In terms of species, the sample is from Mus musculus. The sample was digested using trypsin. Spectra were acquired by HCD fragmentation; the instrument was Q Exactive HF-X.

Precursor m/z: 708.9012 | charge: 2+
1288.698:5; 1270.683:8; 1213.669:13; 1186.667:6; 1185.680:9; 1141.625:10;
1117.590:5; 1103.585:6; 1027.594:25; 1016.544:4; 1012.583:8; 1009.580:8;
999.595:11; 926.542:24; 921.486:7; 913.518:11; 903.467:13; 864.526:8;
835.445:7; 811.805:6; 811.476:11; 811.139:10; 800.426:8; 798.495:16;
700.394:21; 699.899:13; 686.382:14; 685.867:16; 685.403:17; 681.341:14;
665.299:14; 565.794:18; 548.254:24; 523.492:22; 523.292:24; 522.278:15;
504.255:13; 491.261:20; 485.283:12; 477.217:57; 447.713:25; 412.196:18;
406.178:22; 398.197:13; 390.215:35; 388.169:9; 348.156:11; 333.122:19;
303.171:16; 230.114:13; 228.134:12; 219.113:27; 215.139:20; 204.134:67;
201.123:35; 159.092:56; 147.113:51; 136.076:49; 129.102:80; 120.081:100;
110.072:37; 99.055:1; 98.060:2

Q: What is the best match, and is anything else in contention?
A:
#1 RVTLNTLQTWGK	99%

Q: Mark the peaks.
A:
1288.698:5 [unknown]; 1270.683:8 [b11]; 1213.669:13 [b10]; 1186.667:6 [unknown]; 1185.680:9 [a10]; 1141.625:10 [unknown];
1117.590:5 [unknown]; 1103.585:6 [unknown]; 1027.594:25 [b9]; 1016.544:4 [unknown]; 1012.583:8 [unknown]; 1009.580:8 [b9-H2O];
999.595:11 [a9]; 926.542:24 [b8]; 921.486:7 [unknown]; 913.518:11 [unknown]; 903.467:13 [unknown]; 864.526:8 [unknown];
835.445:7 [unknown]; 811.805:6 [unknown]; 811.476:11 [unknown]; 811.139:10 [unknown]; 800.426:8 [unknown]; 798.495:16 [unknown];
700.394:21 [p-NH3++]; 699.899:13 [p-H2O++]; 686.382:14 [unknown]; 685.867:16 [unknown]; 685.403:17 [b6]; 681.341:14 [unknown];
665.299:14 [unknown]; 565.794:18 [unknown]; 548.254:24 [unknown]; 523.492:22 [unknown]; 523.292:24 [unknown]; 522.278:15 [y9-NH3++];
504.255:13 [unknown]; 491.261:20 [y4]; 485.283:12 [unknown]; 477.217:57 [unknown]; 447.713:25 [unknown]; 412.196:18 [unknown];
406.178:22 [unknown]; 398.197:13 [unknown]; 390.215:35 [y3]; 388.169:9 [unknown]; 348.156:11 [unknown]; 333.122:19 [unknown];
303.171:16 [unknown]; 230.114:13 [unknown]; 228.134:12 [unknown]; 219.113:27 [unknown]; 215.139:20 [unknown]; 204.134:67 [y2];
201.123:35 [unknown]; 159.092:56 [W immonium]; 147.113:51 [y1]; 136.076:49 [unknown]; 129.102:80 [y1-H2O]; 120.081:100 [unknown];
110.072:37 [unknown]; 99.055:1 [unknown]; 98.060:2 [unknown]